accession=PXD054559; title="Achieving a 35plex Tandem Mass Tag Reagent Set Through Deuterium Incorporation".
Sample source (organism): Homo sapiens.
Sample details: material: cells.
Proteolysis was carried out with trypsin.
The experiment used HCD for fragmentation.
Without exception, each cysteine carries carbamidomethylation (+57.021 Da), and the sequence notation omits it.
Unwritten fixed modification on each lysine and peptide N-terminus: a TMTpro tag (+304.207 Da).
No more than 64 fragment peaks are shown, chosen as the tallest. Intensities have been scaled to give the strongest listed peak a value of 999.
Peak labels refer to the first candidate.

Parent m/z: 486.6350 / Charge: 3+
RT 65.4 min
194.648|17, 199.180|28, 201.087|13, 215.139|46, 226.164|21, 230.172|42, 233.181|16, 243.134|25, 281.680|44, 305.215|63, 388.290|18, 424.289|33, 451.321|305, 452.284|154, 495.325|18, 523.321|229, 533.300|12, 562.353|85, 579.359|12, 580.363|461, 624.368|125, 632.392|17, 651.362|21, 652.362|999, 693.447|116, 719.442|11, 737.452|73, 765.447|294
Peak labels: 451.321 [y1 +K]; 226.164 [y1²⁺]; 580.363 [y2 +E]; 693.447 [y3 +I]; 452.284 [b1 +F]; 523.321 [b2 +A]; 652.362 [b3 +E]; 765.447 [b4 +I]; 562.353 [y2-H2O]; 281.680 [y2-H2O²⁺]; 424.289 [a1]; 495.325 [a2]; 624.368 [a3]; 737.452 [a4]; 201.087 [int. AE]; 215.139 [int. EI-CO]; 243.134 [int. EI]; 305.215 [whole tag]
Top candidate: FAEIIEK [0.99]
PTMs: only the fixed ones
Theoretical neutral mass: 1456.8787 Da
Precursor error: +3.1 ppm
Intensity explained: 94%
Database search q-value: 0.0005
From protein: Cytosol aminopeptidase (LAP3, P28838)
Organism: Homo sapiens
Precursor neutral mass: 1456.883 Da
Order not shown by the fragments: none